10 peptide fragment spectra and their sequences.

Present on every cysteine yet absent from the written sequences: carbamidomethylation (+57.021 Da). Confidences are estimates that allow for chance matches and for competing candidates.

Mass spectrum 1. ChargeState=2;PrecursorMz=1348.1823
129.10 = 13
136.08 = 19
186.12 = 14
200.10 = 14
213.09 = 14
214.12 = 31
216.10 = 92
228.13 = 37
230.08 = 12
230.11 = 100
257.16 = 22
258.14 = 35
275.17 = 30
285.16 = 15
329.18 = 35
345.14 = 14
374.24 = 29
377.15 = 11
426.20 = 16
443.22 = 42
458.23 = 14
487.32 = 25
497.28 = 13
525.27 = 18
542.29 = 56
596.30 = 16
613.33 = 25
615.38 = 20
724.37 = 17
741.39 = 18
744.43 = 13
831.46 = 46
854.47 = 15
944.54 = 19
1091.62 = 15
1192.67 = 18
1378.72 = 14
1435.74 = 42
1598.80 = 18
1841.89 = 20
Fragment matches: {"y2": 275.17, "y3": 374.24, "y4": 487.32, "y5": 615.38, "y6": 744.43, "y7": 831.46, "y8": 944.54, "y9": 1091.62, "y10": 1192.67, "y12": 1378.72, "y13": 1435.74, "y14": 1598.80, "y16": 1841.89, "b2": 216.10, "b3": 329.18, "b4": 443.22, "b5": 542.29, "b6": 613.33, "b7": 741.39, "b8": 854.47, "y1-H2O": 129.10, "y2-H2O": 257.16, "y2-NH3": 258.14, "b4-NH3": 426.20, "b5-NH3": 525.27, "b6-NH3": 596.30, "b7-NH3": 724.37, "int(NV-CO)": 186.12, "int(AQ)": 200.10, "int(NV)": 214.12, "int(NI)": 228.13, "int(NVA)": 285.16, "int(SEQ)": 345.14, "int(LSEQ)": 458.23, "imm(Y)": 136.08}
Top hit: TNINVAQIENYGGETFLSEQLVQK
ID confidence: secure
Error: -0.0 ppm | Explained intensity: 86% | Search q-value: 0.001

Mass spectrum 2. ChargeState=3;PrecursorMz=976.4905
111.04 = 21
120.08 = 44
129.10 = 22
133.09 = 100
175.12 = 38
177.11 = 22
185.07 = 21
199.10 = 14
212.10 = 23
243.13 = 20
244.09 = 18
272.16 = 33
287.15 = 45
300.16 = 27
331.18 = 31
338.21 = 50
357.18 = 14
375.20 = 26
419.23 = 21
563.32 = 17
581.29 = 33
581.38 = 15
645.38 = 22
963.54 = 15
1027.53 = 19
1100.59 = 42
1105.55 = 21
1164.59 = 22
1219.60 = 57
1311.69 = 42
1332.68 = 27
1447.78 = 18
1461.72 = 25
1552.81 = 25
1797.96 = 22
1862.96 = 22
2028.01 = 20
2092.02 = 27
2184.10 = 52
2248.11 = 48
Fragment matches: {"y1": 175.12, "y5": 645.38, "y9": 1027.53, "y10": 1164.59, "y13": 1447.78, "y19": 2092.02, "y21": 2248.11, "b3": 338.21, "b6": 581.29, "y5-CH4SO": 581.38, "y9-CH4SO": 963.54, "y10-CH4SO": 1100.59, "y17-CH4SO": 1797.96, "y19-CH4SO": 2028.01, "y21-CH4SO": 2184.10, "int(EGG)": 244.09, "int(LEG)": 300.16, "int(LEGG)": 357.18}
Top hit: [-17.0265]-QLLEGGVGVDDGEEVGLLHSGHTPIM[+15.9949]IR
ID confidence: probable
Error: +0.1 ppm | Explained intensity: 42% | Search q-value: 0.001

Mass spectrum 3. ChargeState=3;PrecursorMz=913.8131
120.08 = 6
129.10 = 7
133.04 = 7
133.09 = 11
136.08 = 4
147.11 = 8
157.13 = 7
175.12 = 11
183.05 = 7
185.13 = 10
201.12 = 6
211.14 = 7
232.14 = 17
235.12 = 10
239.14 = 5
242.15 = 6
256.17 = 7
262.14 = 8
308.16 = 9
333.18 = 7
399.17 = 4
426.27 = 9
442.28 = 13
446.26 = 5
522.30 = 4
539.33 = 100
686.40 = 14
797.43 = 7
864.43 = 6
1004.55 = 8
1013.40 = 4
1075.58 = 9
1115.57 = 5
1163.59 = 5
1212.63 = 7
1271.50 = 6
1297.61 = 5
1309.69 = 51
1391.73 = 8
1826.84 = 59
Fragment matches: {"y1": 147.11, "y2": 262.14, "y3": 333.18, "y4": 446.26, "y10": 1004.55, "y11": 1075.58, "y12": 1212.63, "y13": 1309.69, "b2": 185.13, "y1-H2O": 129.10, "a2": 157.13, "int(ALG)": 242.15, "imm(C(cam))": 133.04}
Top hit: IASCM[+15.9949]EALGALLALPHAVAASMVLADK
ID confidence: probable
Error: +0.2 ppm | Explained intensity: 29% | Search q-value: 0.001

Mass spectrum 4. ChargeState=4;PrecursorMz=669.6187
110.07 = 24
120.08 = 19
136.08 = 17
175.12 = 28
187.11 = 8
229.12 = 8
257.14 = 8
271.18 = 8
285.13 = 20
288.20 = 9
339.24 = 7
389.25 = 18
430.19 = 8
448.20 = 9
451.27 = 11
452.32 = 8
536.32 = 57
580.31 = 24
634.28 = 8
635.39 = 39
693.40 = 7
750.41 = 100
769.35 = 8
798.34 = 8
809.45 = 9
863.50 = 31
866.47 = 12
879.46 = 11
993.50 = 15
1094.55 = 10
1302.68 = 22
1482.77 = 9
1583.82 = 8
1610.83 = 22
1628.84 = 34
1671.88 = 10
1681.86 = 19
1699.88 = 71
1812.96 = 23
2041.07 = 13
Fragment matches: {"y1": 175.12, "y2": 288.20, "y3": 389.25, "y4": 536.32, "y5": 635.39, "y6": 750.41, "y7": 863.50, "b3": 339.24, "b4": 452.32, "b8": 809.45, "b9": 866.47, "b13": 1302.68, "b16": 1628.84, "b17": 1699.88, "b18": 1812.96, "b20": 2041.07, "y2-NH3": 271.18, "b15-H2O": 1482.77, "b16-H2O": 1610.83, "b17-H2O": 1681.86, "a17": 1671.88, "int(LD)": 229.12, "imm(H)": 110.07, "imm(F)": 120.08}
Top hit: KPIINAGDGIGEHPTQALLDVFTIR
ID confidence: secure
Error: +0.5 ppm | Explained intensity: 77% | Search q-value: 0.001

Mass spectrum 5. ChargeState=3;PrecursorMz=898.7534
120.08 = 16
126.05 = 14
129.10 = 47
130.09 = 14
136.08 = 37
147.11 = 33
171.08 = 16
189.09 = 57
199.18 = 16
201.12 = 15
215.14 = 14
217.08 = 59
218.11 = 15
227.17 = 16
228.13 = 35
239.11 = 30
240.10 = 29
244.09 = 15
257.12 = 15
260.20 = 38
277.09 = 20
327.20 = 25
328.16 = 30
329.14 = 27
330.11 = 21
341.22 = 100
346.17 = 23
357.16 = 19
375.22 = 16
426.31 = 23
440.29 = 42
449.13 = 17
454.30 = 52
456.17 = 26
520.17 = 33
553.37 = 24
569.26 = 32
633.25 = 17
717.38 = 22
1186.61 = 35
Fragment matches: {"y1": 147.11, "y2": 260.20, "y3": 375.22, "y6": 717.38, "y10": 1186.61, "b2": 217.08, "y1-H2O": 129.10, "y1-NH3": 130.09, "a2": 189.09, "int(PMQ)": 357.16, "imm(Y)": 136.08}
Top hit: SESDYQDSPIKEEPMQIDQVDIK
ID confidence: probable
Error: +0.2 ppm | Explained intensity: 33% | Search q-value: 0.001

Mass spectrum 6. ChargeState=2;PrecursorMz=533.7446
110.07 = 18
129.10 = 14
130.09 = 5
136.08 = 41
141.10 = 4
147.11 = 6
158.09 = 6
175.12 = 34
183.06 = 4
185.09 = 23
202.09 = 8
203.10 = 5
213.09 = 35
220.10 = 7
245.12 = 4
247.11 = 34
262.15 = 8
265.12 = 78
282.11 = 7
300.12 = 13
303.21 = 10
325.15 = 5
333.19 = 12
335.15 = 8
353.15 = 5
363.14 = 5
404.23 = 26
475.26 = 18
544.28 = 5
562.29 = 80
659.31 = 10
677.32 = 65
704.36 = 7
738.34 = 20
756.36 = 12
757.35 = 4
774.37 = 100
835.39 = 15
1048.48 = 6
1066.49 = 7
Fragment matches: {"y1": 175.12, "y2": 262.15, "y3": 333.19, "y4": 404.23, "y5": 475.26, "y6": 562.29, "y7": 677.32, "y8": 774.37, "y1-NH3": 158.09, "y2-NH3": 245.12, "y6-H2O": 544.28, "y7-H2O": 659.31, "y8-H2O": 756.36, "y8-NH3": 757.35, "a2": 265.12, "parent": 1066.49, "int(PD-CO)": 185.09, "int(PD)": 213.09, "int(PDS-H2O)": 282.11, "int(PDS)": 300.12, "imm(Y)": 136.08}
Top hit: EYPDSAAASR
ID confidence: secure
Error: +1.8 ppm | Explained intensity: 76% | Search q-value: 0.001

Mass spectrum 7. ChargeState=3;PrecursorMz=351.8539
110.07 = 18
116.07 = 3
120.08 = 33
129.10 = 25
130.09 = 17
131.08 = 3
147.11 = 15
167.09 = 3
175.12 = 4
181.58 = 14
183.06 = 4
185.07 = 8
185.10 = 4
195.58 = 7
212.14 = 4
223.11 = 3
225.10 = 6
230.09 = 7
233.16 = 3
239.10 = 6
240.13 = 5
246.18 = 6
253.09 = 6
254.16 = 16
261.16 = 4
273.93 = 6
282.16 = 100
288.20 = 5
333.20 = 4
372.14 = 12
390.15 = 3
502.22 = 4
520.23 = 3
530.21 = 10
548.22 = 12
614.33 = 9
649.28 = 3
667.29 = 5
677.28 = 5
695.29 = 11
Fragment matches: {"y1": 147.11, "y2": 246.18, "b2": 253.09, "b3": 390.15, "b3++": 195.58, "b4++": 239.10, "b5": 548.22, "b6": 695.29, "y1-H2O": 129.10, "y1-NH3": 130.09, "b3-H2O": 372.14, "b4-H2O++": 230.09, "b5-H2O": 530.21, "b6-H2O": 677.28, "a2": 225.10, "a5": 520.23, "a6": 667.29, "int(FL-CO)": 233.16, "int(FL)": 261.16, "imm(H)": 110.07, "imm(F)": 120.08}
Top hit: HDHSAFLVK
ID confidence: secure
Error: -0.4 ppm | Explained intensity: 52% | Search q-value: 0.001

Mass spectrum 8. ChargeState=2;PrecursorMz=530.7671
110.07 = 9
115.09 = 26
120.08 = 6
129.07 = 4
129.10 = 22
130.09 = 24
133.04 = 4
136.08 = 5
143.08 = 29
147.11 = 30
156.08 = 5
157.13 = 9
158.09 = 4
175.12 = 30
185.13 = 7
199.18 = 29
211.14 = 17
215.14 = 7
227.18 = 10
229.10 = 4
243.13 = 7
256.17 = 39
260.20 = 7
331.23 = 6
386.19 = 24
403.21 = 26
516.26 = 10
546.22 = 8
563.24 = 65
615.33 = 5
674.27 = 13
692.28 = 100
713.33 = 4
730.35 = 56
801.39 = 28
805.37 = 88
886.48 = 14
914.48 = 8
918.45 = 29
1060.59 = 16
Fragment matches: {"y1": 175.12, "y3": 403.21, "y4": 563.24, "y5": 692.28, "y6": 805.37, "y7": 918.45, "b2": 143.08, "b3": 256.17, "y1-NH3": 158.09, "y3-NH3": 386.19, "y4-NH3": 546.22, "y5-H2O": 674.27, "a2": 115.09, "int(AL-CO)": 157.13, "int(AL)": 185.13, "int(LL-CO)": 199.18, "int(LE-CO)": 215.14, "int(LL)": 227.18, "int(PM)": 229.10, "int(LE)": 243.13, "imm(C(cam))": 133.04}
Top hit: AALLECPMR
ID confidence: secure
Error: -0.8 ppm | Explained intensity: 67% | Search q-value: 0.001

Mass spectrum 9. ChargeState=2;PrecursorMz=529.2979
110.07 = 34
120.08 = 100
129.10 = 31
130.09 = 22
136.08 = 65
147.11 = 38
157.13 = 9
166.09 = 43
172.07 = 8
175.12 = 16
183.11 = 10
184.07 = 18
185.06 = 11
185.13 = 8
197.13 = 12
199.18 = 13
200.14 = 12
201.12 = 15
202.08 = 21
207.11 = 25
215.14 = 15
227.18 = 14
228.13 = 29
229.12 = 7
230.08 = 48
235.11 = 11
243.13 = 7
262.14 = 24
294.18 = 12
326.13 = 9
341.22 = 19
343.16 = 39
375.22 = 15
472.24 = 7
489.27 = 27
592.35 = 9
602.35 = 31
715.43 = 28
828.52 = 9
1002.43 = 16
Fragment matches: {"y1": 147.11, "y2": 262.14, "y3": 375.22, "y4": 489.27, "y5": 602.35, "y6": 715.43, "y7": 828.52, "b2": 230.08, "b3": 343.16, "y1-H2O": 129.10, "y1-NH3": 130.09, "y4-NH3": 472.24, "b3-NH3": 326.13, "a2": 202.08, "int(LIN)": 341.22}
Top hit: NDLLINLDK
ID confidence: secure
Error: -0.3 ppm | Explained intensity: 42% | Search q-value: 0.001

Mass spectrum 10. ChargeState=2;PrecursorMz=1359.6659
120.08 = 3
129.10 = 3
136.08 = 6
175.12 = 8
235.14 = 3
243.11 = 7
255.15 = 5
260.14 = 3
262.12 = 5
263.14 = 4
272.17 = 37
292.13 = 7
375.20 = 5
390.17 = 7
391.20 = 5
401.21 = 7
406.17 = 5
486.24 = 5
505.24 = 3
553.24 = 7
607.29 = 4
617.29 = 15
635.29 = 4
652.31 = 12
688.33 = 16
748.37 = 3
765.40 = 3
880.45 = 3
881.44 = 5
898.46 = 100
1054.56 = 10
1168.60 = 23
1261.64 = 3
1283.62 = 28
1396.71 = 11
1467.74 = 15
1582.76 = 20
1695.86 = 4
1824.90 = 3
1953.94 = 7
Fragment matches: {"y1": 175.12, "y2": 272.17, "y3": 401.21, "y5": 617.29, "y6": 688.33, "y8": 898.46, "y10": 1054.56, "y11": 1168.60, "y12": 1283.62, "y13": 1396.71, "y14": 1467.74, "y15": 1582.76, "y16": 1695.86, "y17": 1824.90, "y18": 1953.94, "b2": 263.14, "b3": 391.20, "b4": 505.24, "b5": 652.31, "b6": 765.40, "y2-NH3": 255.15, "y8-H2O": 880.45, "y8-NH3": 881.44, "b5-NH3": 635.29, "b6-NH3": 748.37, "a2": 235.14, "int(QN)": 243.11, "int(NF)": 262.12, "int(YQ)": 292.13, "int(NFI)": 375.20, "int(QNF)": 390.17, "int(YQN)": 406.17, "int(YQNF)": 553.24, "imm(F)": 120.08, "imm(Y)": 136.08}
Top hit: VYQNFIEEIDAIDNGVPIASEEPR
ID confidence: secure
Error: -0.4 ppm | Explained intensity: 96% | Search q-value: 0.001

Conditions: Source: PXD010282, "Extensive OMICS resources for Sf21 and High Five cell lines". The study covers Spodoptera frugiperda and Trichoplusia ni. Enzymatic digestion was performed using trypsin. The peak lists were processed by MaxQuant, which moves fragments of known charge to their 1+ m/z.